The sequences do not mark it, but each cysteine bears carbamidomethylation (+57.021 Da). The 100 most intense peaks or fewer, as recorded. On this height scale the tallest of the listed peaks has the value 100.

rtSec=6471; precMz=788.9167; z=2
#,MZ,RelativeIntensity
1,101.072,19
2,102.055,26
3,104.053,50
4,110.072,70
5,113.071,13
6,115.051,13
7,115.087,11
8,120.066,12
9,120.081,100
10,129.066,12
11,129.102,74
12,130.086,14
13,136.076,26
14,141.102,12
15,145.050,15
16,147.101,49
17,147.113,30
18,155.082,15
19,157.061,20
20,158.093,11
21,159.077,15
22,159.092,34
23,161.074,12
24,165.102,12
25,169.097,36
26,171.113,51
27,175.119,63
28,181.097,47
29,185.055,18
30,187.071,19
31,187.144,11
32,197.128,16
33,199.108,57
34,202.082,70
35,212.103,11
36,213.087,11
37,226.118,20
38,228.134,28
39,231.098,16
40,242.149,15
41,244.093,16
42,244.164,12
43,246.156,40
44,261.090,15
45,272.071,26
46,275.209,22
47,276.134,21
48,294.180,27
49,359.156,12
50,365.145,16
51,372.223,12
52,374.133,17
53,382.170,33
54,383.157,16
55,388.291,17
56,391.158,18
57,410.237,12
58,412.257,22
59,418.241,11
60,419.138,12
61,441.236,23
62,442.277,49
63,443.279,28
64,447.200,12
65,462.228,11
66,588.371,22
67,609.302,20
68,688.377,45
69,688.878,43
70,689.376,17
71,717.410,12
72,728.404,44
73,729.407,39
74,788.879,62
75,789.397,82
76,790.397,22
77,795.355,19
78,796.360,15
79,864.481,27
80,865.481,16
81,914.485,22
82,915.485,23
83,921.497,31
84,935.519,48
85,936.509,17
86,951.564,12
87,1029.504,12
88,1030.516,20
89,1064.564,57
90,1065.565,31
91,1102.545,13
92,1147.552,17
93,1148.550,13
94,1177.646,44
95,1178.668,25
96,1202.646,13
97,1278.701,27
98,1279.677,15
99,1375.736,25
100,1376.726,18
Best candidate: SNPTLEAFEAELKK
Probability: 0.99
Formula: C70H113N17O24; Calculated monoisotopic mass: 1575.8144 Da; Error: +2.8 ppm; Explained intensity: 33%; Backbone bonds with an ion: 11 of 13; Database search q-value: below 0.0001; Source protein: Dynein gamma chain, flagellar outer arm (ODA2, Q39575); Location: 1003-1016; Protein's organism: Chlamydomonas reinhardtii; Residues the ladder does not order: S1-N2, A10-E11
Assignments:
mz,ion
147.113,y1
275.209,y2
388.291,y3
588.371,y5
717.410,y6
864.481,y7
935.519,y8
1064.564,y9
1177.646,y10
1278.701,y11
1375.736,y12
688.377,y12^2
202.082,b2
129.102,y1-H2O
130.086,y1-NH3
185.055,b2-NH3
382.170,b4-H2O
383.157,b4-NH3
441.236,int PTLE
102.055,imm E
120.081,imm F
688.878,y12^2 isotope
689.376,y12^2 2nd isotope
865.481,y7 isotope
1065.565,y9 isotope

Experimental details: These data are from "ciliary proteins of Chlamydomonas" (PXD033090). Source organism: Chlamydomonas reinhardtii. Recorded for this sample: strain: 21gr (CC-1690, mt+); genotype: wild type; material: cilia. Proteolytic enzyme: trypsin. Instrument: Q Exactive HF, HCD.